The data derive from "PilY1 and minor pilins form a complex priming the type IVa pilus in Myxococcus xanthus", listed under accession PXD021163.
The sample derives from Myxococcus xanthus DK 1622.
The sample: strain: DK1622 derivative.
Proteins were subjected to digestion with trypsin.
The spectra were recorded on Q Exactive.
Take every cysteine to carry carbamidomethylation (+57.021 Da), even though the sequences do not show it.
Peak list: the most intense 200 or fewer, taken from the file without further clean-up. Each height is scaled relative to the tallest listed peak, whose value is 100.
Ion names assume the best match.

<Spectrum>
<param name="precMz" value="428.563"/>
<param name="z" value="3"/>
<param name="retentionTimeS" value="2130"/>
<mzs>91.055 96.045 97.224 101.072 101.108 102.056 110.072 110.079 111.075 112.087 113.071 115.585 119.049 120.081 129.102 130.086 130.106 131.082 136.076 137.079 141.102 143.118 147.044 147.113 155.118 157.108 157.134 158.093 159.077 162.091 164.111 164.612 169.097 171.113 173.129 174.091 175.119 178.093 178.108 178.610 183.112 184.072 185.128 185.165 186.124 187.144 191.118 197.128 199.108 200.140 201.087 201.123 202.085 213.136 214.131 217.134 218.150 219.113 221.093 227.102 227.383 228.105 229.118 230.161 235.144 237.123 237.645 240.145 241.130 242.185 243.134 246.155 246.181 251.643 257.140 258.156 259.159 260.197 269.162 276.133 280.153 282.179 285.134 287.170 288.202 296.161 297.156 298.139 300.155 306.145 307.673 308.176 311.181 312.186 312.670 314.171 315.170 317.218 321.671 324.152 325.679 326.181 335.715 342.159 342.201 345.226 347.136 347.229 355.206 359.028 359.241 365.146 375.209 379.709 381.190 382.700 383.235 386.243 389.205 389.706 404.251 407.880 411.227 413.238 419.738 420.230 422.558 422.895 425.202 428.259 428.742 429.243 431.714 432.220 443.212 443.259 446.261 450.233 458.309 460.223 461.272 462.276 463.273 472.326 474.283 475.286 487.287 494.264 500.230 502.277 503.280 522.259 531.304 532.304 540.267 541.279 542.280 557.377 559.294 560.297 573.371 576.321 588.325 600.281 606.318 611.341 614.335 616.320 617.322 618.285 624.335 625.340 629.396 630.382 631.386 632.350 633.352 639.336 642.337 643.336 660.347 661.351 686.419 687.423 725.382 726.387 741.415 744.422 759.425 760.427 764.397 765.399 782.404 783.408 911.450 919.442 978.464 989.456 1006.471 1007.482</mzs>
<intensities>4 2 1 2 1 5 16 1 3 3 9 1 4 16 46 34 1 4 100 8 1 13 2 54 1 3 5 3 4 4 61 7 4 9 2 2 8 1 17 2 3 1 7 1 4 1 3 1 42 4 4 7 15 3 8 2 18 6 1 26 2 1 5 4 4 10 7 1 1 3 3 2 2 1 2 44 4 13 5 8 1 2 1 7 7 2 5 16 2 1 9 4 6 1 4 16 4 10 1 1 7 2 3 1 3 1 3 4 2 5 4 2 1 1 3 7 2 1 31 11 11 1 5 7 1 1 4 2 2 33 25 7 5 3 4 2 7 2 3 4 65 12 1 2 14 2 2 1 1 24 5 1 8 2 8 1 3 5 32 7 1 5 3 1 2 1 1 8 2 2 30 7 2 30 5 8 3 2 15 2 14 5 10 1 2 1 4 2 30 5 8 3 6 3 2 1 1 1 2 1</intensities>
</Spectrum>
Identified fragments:
147.113 → y1
260.197 → y2
347.229 → y3
404.251 → y4
461.272 → y5
624.335 → y6
312.670 → y6^2+
725.382 → y7
782.404 → y8
258.156 → b2
355.206 → b3
178.108 → b3^2+
502.277 → b4
251.643 → b4^2+
559.294 → b5
280.153 → b5^2+
660.347 → b6
129.102 → y1-H2O
130.086 → y1-NH3
242.185 → y2-H2O
386.243 → y4-H2O
443.259 → y5-H2O
606.318 → y6-H2O
764.397 → y8-H2O
382.700 → y8-H2O^2+
240.145 → b2-H2O
241.130 → b2-NH3
642.337 → b6-H2O
321.671 → b6-H2O^2+
431.714 → b8-H2O^2+
919.442 → b9-H2O
460.223 → b9-H2O^2+
1006.471 → b10-H2O
230.161 → a2
474.283 → a4
531.304 → a5
632.350 → a6
422.558 → precursor-H2O^3+
131.082 → internal GT-CO
159.077 → internal GT
171.113 → internal TP-CO
173.129 → internal SL-CO
183.112 → internal SL-H2O
199.108 → internal TP
201.123 → internal SL
221.093 → internal YG
306.145 → internal FGT
365.146 → internal YGGS
101.108 → Imm-K
112.087 → Imm-R-NH3
120.081 → Imm-F
136.076 → Imm-Y
130.106 → y1-H2O iso1
137.079 → Imm-Y iso1
178.610 → b3^2+ iso1
259.159 → b2 iso1
422.895 → precursor-H2O^3+ iso1
432.220 → b8-H2O^2+ iso1
462.276 → y5 iso1
475.286 → a4 iso1
503.280 → b4 iso1
532.304 → a5 iso1
560.297 → b5 iso1
625.340 → y6 iso1
633.352 → a6 iso1
643.336 → b6-H2O iso1
661.351 → b6 iso1
726.387 → y7 iso1
765.399 → y8-H2O iso1
783.408 → y8 iso1
1007.482 → b10-H2O iso1
Assignment: RTPFGTYGGSLK
Confidence: 99%
PTMs: none; Calculated mass: 1282.6670 Da; Matched intensity: 51%; Cleavages seen: 10 of 11; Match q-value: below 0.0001; Species: Myxococcus xanthus; Measured neutral mass: 1282.667 Da; Residues whose order the peaks leave open: R1-T2